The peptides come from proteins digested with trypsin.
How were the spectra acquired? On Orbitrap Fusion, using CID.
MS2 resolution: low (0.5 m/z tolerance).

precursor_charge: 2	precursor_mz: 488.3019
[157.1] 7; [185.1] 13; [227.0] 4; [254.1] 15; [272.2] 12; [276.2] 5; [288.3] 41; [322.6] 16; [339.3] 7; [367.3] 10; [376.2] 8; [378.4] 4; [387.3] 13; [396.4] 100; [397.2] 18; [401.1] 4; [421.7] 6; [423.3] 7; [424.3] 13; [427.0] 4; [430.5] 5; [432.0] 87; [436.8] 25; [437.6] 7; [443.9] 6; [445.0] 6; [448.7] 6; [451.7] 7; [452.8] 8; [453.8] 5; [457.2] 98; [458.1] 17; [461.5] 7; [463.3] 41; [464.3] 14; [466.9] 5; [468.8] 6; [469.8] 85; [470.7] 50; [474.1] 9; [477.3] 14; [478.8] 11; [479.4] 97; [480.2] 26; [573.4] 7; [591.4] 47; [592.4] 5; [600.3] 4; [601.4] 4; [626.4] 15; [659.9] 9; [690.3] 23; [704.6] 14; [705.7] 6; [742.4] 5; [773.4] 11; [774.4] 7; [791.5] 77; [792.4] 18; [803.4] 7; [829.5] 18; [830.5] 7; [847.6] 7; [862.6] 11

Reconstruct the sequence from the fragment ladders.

The precursor at m/z 488.3019 with charge 2+ has a neutral mass of 974.589 Da.

The y ladder begins at 19.018 (water plus a proton) and is read from the C-terminus:
y? 376.2: +357.2 = a stretch of undetermined residues
y? 463.3: +87.1 = S
y? 591.4: +128.1 = K/Q
y? 704.6: +113.2 = L/I
y? 791.5: +86.9 = S
y? 862.6: +71.1 = A
Gap between the last y ion and the whole peptide (MH+): 113.0 = L/I

Reading from the N-terminal end, the b series starts at a proton (1.007):
b2 185.1: +184.1 = perhaps A + L/I, or P + S (order unknown)
b3 272.2: +87.1 = S
b? 600.3: +328.1 = a stretch of undetermined residues
b? 829.5: +229.2 = perhaps D + N, or K/Q + T (order unknown)
MH+ less water exceeds the last b ion by 128.1, corresponding to K/Q

Reading, N- to C-terminus: LASL(K/Q)S<229.2>(K/Q) (unresolved stretches are given as masses). Each L may be isoleucine.

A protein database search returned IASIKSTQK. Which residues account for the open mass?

Gap 229.2 -> TQ (229.106)
Peptide mass: 974.576 Da (calculated).

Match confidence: high, 99%
Matched peaks: 396.4: y7++, 479.4: prec-H2O++, 432.0: y8++, 791.5: y7, 591.4: y5, 463.3: y4, 829.5: b8, 792.4: y7 isotope, 254.1: b3-H2O, 704.6: y6, 464.3: y4 isotope, 185.1: b2, 272.2: b3, 862.6: y8, 773.4: y7-H2O, 367.3: b4-H2O, 376.2: y3, 830.5: b8 isotope, 157.1: a2, 573.4: y5-H2O, 705.7: y6 isotope, 592.4: y5 isotope, 600.3: b6